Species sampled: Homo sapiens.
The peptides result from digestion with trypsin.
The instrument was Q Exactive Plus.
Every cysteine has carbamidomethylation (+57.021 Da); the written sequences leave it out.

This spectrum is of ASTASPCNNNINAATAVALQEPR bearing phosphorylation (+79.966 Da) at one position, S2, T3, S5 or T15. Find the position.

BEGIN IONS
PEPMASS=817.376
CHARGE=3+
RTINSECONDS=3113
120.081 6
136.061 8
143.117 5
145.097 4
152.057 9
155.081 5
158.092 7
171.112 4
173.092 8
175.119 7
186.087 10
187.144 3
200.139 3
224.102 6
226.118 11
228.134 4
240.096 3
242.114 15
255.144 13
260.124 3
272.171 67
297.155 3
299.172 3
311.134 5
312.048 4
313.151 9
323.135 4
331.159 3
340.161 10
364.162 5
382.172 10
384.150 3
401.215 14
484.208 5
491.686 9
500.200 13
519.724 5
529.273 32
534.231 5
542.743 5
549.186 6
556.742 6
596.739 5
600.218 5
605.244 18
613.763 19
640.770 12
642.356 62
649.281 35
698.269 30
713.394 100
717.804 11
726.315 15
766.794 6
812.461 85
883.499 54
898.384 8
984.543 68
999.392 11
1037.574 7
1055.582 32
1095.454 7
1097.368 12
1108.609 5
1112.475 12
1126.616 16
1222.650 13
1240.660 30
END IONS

Take b3 at 260.124 and b4 at 331.159: this evidence fits S5 and not T3. The observation of b3 at 260.124 and b4 at 331.159 is consistent with S5 and inconsistent with S2. The fragment evidence, y9 at 984.543, y10 at 1055.582 and y12 at 1240.660, agrees with S5 but not with T15. S5 is the site: ASTAS[Phospho]PCNNNINAATAVALQEPR.

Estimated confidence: 98%
Assigned peaks: 175.119 -> y1, 272.171 -> y2, 401.215 -> y3, 529.273 -> y4, 642.356 -> y5, 713.394 -> y6, 812.461 -> y7, 883.499 -> y8, 984.543 -> y9, 1055.582 -> y10, 1126.616 -> y11, 1240.660 -> y12, 260.124 -> b3, 331.159 -> b4, 1097.368 -> b10, 158.092 -> y1-NH3, 255.144 -> y2-NH3, 1037.574 -> y10-H2O, 1108.609 -> y11-H2O, 1222.650 -> y12-H2O, 242.114 -> b3-H2O, 313.151 -> b4-H2O, 999.392 -> b10-H3PO4, 1112.475 -> b11-H3PO4, 143.117 -> internal AV-CO, 145.097 -> internal TA-CO, 155.081 -> internal TA-H2O, 171.112 -> internal AV, 173.092 -> internal TA, 186.087 -> internal NA, 200.139 -> internal NI-CO, 228.134 -> internal NI, 299.172 -> internal INA, 600.218 -> internal PCNNN